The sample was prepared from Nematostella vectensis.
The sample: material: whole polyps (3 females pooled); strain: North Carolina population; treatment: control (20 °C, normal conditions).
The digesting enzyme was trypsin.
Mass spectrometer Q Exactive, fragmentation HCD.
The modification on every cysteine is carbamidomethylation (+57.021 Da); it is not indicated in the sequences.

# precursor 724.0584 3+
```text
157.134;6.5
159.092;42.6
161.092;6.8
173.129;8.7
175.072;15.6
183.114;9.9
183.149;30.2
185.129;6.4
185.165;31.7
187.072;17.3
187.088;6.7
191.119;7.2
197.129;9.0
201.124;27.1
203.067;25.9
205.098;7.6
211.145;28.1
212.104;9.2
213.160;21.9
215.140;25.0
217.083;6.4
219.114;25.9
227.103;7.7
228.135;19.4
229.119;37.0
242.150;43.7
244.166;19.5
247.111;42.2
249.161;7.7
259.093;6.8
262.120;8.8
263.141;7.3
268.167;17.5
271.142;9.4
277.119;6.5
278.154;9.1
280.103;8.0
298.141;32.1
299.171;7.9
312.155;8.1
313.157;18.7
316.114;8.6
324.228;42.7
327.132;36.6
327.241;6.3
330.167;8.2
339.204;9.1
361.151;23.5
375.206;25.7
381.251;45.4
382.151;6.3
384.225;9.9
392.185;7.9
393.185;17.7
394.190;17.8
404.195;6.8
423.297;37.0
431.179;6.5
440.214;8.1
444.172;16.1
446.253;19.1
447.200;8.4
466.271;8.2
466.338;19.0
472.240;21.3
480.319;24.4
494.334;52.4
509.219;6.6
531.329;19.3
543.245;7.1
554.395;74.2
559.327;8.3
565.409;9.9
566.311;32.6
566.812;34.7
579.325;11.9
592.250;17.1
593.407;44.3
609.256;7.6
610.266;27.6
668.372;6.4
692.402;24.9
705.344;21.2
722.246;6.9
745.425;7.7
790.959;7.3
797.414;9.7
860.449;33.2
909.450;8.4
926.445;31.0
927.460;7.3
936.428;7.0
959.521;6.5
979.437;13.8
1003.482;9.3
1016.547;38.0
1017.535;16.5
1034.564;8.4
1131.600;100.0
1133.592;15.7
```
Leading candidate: QAAIVQGEEIPNDILSTIMK
Probability correct: 98%
Alternative assignments: none in contention
Cleavages seen: 10 of 19; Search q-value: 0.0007; Protein match: Cholesterol 24-hydroxylase (NEMVEDRAFT_v1g180149, A7RNE6); Neutral mass: 2169.153 Da; Order not shown by the fragments: Q1-A3, V5-G7, N12-I14, S16-I18, M19-K20
Assignments:
271.142 b3
278.154 y2
384.225 b4
466.271 b5-NH3
566.311 y10 2+
566.812 y10 2+ 13C
579.325 y5
668.372 b7
692.402 y6
797.414 b8
926.445 b9
1016.547 y9-H2O
1017.535 y9-NH3
1034.564 y9
1131.600 y10